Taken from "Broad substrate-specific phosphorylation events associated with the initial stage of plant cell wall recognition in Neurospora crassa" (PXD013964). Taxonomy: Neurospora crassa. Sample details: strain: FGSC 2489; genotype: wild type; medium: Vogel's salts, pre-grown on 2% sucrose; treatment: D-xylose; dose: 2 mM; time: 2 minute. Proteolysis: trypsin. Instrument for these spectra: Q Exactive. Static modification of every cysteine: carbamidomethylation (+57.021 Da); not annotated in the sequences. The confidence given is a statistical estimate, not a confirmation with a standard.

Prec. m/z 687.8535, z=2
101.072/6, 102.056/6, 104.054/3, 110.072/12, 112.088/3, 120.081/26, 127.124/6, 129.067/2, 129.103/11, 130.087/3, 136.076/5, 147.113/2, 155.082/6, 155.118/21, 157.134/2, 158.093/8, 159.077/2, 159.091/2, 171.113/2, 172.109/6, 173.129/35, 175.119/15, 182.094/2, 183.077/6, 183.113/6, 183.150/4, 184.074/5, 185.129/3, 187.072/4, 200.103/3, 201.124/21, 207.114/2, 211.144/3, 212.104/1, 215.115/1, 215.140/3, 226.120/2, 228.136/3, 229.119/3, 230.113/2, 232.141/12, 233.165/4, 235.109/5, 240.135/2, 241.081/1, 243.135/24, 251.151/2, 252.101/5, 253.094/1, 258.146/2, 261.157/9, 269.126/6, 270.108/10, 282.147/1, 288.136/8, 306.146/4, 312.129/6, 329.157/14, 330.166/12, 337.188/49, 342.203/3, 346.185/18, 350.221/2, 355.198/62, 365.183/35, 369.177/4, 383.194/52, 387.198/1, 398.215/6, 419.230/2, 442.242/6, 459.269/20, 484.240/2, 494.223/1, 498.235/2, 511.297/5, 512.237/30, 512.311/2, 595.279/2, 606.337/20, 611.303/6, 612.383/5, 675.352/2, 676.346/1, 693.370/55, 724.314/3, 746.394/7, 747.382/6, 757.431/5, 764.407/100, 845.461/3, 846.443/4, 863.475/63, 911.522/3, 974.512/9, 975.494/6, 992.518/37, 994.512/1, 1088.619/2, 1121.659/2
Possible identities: {"[-17.0265]-QASIEVASFINGR": 0.99}
Modified residues: cyclisation to pyroglutamate on the N-terminus; Calculated mass: 1373.6939 Da; Matched intensity: 78%; Bonds covered: 11 of 12; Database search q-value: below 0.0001; Protein: Elongation factor 3 (NCU07922, Q7S9Z6); Species: Neurospora crassa; Observed mass: 1373.692 Da
Annotation: y7 764.407 | y8 863.475 | a4 355.198 | y6 693.370 | b4 383.194 | y9 992.518 | internal SI-CO 173.129 | b4-H2O 365.183 | b5 512.237 | imm. F 120.081 | internal IE 243.135 | internal SI 201.124 | y5 606.337 | y4 459.269 | y3 346.185 | y1 175.119 | y3-NH3 329.157 | internal SIE 330.166 | y2 232.141 | b3 270.108 | y9-H2O 974.512 | internal ASF-H2O 288.136 | y1-NH3 158.093 | y7-H2O 746.394 | b2 183.077 | b6 611.303 | y7-NH3 747.382 | a2 155.082 | internal SI-H2O 183.113 | imm. E 102.056 | imm. Q 101.072 | y9-NH3 975.494 | y4-NH3 442.242 | b3-H2O 252.101 | internal SF 235.109 | internal ASF 306.146 | y8-NH3 846.443 | internal IN 228.136 | internal IE-CO 215.140 | y8-H2O 845.461 | imm. R-NH3 112.088 | internal EV 229.119 | internal IEV 342.203 | a5 484.240 | internal SF-CO 207.114 | internal VA 171.113 | internal AS 159.077 | internal VAS-H2O 240.135 | internal VAS 258.146 | internal ASFI 419.230 | y6-NH3 676.346 | b5-H2O 494.223 | y2-NH3 215.115